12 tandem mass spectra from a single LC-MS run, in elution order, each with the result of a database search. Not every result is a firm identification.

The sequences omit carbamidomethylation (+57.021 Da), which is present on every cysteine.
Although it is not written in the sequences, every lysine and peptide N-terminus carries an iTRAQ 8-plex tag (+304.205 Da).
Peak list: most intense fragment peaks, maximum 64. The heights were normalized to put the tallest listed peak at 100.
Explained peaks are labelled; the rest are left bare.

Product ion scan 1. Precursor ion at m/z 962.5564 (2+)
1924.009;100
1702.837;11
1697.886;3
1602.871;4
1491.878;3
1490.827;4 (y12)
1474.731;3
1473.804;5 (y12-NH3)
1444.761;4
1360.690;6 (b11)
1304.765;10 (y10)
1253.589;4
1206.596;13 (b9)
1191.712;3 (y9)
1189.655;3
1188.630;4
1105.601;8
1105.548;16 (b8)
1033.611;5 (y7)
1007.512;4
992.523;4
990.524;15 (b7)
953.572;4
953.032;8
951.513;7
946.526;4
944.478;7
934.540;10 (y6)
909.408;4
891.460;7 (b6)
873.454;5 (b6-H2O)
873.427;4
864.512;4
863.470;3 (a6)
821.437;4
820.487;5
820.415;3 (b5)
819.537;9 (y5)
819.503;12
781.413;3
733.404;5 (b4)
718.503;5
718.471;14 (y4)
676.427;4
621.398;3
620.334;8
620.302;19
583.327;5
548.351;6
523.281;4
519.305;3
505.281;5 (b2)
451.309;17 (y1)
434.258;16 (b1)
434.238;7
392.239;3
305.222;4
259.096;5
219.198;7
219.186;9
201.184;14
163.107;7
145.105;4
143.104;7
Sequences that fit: {"EADLSAVDTPGIK": 0.99}
Error: +10.8 ppm | Intensity explained: 33% | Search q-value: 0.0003

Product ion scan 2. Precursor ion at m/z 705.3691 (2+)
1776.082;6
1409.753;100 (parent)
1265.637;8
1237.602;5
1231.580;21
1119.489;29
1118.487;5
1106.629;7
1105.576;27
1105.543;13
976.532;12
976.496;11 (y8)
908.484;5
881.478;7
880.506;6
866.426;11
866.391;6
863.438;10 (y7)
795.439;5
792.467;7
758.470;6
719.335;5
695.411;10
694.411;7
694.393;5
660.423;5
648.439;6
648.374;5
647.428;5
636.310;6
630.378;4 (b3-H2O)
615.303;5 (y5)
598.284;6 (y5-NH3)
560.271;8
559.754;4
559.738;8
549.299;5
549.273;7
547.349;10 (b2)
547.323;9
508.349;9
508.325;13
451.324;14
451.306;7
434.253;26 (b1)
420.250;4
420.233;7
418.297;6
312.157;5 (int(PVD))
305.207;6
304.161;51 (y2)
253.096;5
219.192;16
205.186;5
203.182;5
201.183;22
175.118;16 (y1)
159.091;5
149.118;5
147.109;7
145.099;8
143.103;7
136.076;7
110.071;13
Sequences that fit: {"ELTFPVDER": 0.99}
Error: -19.0 ppm | Intensity explained: 35% | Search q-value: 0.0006

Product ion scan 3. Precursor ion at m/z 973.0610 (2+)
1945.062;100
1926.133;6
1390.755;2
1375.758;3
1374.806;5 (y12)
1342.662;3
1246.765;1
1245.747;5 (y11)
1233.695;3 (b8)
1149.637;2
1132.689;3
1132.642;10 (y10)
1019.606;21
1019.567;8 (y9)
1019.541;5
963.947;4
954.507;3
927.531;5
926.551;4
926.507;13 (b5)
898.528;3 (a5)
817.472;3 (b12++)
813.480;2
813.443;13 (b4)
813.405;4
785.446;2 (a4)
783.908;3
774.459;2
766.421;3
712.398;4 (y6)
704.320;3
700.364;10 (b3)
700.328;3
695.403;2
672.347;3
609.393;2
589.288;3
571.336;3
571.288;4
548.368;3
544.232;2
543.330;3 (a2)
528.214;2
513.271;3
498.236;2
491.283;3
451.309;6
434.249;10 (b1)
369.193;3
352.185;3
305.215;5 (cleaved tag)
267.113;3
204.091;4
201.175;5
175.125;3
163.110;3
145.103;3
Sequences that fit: {"EHEILPPLPVGFHR": 0.99}
Error: +9.6 ppm | Intensity explained: 28% | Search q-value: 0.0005

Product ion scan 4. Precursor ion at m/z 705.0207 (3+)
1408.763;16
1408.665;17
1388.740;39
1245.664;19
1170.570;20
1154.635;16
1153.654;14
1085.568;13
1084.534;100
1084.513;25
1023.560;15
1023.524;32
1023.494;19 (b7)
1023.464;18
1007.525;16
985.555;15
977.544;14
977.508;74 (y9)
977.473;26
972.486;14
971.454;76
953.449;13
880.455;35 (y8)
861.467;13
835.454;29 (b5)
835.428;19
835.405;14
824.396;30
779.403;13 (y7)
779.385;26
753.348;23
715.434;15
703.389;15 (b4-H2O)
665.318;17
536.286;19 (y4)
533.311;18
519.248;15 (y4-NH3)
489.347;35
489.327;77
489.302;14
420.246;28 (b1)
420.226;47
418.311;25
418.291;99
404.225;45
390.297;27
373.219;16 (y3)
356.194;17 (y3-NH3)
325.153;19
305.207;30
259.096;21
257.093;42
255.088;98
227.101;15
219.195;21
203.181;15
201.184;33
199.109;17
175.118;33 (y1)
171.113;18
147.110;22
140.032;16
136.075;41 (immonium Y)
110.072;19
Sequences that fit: {"DITSNMGLPTGSVYPTR": 0.99}
Error: -20.1 ppm | Intensity explained: 20% | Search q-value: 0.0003

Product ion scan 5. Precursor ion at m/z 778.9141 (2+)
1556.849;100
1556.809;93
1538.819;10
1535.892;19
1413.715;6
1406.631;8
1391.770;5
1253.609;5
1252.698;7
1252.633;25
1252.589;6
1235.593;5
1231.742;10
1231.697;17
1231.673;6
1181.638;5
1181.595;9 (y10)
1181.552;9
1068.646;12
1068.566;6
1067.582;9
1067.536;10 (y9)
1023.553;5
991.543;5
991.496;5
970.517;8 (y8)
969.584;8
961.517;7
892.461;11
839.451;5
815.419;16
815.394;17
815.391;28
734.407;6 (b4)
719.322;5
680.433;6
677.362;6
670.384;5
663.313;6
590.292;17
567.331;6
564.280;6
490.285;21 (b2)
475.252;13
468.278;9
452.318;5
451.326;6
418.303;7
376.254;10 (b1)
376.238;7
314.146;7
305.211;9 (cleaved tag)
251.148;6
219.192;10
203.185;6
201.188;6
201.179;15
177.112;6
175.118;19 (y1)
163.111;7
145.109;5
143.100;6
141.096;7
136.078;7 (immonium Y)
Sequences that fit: {"ANPFYASLVDR": 0.90}
Error: -10.6 ppm | Intensity explained: 13% | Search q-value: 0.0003

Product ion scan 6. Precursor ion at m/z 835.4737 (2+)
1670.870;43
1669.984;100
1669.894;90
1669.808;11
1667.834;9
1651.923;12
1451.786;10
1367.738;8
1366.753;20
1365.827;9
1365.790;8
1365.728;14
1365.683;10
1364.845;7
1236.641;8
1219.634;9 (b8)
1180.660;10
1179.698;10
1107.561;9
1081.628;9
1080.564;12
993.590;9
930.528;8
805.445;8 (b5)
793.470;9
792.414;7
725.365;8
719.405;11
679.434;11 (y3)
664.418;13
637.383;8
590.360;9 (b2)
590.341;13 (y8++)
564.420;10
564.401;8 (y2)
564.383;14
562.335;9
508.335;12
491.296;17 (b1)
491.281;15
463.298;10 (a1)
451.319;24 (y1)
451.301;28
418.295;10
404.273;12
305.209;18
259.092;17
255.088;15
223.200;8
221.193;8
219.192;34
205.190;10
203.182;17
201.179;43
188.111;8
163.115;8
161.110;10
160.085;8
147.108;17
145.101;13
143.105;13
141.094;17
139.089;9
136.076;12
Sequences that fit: {"WVGGTWDLK": 0.90}
Error: -7.2 ppm | Intensity explained: 11% | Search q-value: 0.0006

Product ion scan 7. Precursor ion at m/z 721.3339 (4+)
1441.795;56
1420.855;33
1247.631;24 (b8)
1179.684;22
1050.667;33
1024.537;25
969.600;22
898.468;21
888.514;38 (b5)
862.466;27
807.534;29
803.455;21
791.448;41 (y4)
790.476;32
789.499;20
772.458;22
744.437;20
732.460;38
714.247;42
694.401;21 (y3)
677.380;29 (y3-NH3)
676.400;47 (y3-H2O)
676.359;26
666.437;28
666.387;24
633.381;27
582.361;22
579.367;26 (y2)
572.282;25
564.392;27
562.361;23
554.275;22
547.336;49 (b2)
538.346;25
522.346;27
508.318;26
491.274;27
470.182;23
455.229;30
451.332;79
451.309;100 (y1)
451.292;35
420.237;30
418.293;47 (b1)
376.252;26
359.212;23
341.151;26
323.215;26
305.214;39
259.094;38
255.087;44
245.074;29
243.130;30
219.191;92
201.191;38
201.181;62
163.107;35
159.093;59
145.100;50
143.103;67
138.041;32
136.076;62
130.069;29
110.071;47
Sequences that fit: {"IEEIVDDEMPENEEDPDQK": 0.90}
Error: -19.8 ppm | Intensity explained: 19% | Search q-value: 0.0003

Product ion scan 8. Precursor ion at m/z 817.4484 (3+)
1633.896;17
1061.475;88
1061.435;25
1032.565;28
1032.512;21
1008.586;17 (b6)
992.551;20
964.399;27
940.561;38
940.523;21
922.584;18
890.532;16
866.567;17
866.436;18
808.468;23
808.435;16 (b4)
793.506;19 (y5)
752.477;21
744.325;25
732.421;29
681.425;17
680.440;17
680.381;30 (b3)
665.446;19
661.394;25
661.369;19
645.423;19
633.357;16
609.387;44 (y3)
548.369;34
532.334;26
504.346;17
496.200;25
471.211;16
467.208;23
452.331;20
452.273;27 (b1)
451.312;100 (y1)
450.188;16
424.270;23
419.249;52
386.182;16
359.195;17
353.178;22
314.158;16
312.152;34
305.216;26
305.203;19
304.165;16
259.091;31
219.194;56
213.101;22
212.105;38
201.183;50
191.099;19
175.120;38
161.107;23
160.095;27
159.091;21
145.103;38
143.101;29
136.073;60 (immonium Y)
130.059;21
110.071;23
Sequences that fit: {"FLDQLSYTQQELAASK": 0.90}
Error: -3.3 ppm | Intensity explained: 18% | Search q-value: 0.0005

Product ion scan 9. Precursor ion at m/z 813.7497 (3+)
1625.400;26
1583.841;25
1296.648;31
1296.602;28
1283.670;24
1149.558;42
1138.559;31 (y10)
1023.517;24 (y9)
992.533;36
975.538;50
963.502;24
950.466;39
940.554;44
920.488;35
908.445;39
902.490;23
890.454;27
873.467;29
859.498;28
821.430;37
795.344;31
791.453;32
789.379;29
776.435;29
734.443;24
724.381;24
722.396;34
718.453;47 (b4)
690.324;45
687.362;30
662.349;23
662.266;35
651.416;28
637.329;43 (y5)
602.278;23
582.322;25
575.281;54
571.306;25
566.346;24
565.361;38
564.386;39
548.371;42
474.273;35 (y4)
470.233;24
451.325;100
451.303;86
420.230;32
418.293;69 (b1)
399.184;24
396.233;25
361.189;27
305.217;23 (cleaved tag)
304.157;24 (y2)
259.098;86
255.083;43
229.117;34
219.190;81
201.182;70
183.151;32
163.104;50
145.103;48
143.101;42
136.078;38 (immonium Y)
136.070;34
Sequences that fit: {"INSVLSGVQVDDSLAYGLER": 0.75, "DSTNVEQAFMAMSASIK selected as M+1": 0.05, "none of these": 0.20}
Another sequence also explains some of the peaks.

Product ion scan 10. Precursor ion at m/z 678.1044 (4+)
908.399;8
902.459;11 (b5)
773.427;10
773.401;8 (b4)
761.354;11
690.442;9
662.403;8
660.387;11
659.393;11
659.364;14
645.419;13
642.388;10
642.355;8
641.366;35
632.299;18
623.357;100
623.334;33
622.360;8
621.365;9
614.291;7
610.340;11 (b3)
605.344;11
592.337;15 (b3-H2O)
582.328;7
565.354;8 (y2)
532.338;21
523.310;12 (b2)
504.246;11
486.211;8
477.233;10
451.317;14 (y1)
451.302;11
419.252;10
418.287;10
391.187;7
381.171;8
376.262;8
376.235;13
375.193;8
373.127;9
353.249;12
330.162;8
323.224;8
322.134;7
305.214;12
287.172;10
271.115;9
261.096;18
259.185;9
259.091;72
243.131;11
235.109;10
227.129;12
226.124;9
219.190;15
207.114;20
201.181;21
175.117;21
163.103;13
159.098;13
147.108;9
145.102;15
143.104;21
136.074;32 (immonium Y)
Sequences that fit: {"AFSYEESASILEELGLTNK": 0.90}
Error: -17.9 ppm | Intensity explained: 12% | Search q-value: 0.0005

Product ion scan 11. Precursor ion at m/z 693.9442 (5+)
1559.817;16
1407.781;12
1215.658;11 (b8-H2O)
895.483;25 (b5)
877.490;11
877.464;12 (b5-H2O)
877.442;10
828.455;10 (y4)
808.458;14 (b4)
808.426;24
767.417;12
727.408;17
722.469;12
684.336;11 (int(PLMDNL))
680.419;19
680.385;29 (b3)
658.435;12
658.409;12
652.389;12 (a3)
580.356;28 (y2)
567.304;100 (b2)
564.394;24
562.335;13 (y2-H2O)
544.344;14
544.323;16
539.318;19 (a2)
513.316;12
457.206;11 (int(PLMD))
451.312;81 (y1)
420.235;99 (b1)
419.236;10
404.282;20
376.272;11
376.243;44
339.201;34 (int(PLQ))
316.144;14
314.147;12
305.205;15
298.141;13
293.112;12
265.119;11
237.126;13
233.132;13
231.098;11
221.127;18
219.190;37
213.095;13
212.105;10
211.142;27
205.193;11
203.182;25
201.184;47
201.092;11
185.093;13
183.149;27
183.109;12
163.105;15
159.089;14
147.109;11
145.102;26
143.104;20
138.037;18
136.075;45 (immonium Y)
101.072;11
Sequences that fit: {"DFLQSPLQPLMDNLEAQTYETFEK": 0.90}
Error: -22.7 ppm | Intensity explained: 41% | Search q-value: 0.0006

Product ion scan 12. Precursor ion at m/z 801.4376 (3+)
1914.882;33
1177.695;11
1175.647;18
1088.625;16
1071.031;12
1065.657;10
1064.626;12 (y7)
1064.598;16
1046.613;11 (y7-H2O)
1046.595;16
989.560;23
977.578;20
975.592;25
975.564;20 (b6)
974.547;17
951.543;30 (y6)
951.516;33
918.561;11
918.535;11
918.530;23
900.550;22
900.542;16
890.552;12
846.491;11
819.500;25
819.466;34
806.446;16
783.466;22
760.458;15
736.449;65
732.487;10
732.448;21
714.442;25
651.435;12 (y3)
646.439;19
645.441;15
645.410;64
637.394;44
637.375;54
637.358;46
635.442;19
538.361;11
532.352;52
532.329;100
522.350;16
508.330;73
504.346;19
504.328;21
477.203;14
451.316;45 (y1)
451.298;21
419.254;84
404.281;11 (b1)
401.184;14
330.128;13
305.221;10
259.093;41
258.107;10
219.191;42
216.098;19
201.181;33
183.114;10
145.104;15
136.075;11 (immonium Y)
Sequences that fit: {"VLSELEYLSLEGNSLK": 0.90}
Error: -27.3 ppm | Intensity explained: 9% | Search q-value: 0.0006 | Organism: Arachis hypogaea

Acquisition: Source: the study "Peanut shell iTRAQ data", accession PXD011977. Sample organism: Arachis hypogaea. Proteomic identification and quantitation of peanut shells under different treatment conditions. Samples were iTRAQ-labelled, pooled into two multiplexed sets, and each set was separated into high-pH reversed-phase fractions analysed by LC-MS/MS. Sample conditions: run type: fraction series; material: shell; extract: high-pH reversed-phase peptide fraction; itraq channels: mixed treatment conditions. The protease here was trypsin. Data acquired on TripleTOF 5600.